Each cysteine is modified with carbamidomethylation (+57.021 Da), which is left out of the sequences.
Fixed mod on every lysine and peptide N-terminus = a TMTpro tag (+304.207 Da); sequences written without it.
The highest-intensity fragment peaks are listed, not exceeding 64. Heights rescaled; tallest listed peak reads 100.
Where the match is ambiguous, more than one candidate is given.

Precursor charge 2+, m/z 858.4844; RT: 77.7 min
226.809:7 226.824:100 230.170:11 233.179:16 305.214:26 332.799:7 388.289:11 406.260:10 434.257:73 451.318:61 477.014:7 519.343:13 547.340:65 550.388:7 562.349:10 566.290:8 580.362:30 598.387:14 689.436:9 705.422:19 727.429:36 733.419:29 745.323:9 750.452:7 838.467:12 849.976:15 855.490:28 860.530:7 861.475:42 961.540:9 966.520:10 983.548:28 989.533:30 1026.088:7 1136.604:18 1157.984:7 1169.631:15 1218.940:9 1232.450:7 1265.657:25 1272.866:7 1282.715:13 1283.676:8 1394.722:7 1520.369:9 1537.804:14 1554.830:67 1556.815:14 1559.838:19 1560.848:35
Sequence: ELWQQFEK
Match probability: 0.99
Modified residues: only the fixed ones; Formula: C68[13C]14H124N14[15N]4O21; Mass error: +0.2 ppm; Explained intensity: 59%; Bond coverage: 7 of 7
Marked peaks:
| m/z | ion |
|---|---|
| 434.257 | b1 |
| 547.340 | b2 |
| 451.318 | y1 |
| 861.475 | b4 |
| 727.429 | y3 |
| 580.362 | y2 |
| 989.533 | b5 |
| 733.419 | b3 |
| 855.490 | y4 |
| 983.548 | y5 |
| 305.214 | cleaved tag |
| 1265.657 | b7 |
| 705.422 | a3 |
| 1136.604 | b6 |
| 849.976 | parent-NH3++ |
| 1169.631 | y6 |
| 519.343 | a2 |
| 1282.715 | y7 |
| 838.467 | y4-NH3 |
| 406.260 | a1 |
| 966.520 | y5-NH3 |
| 562.349 | y2-H2O |
| 961.540 | a5 |

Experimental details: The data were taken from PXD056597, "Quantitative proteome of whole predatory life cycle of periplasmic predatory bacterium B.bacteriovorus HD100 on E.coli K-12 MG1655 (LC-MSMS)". The sample was sourced from Bdellovibrio bacteriovorus HD100. Sample conditions: strain: HD100 and K-12 MG1655; material: cell pellet; genotype: wild type; medium: Ca/HEPES buffer. enzyme=trypsin. The peptides were measured on Orbitrap Fusion Lumos.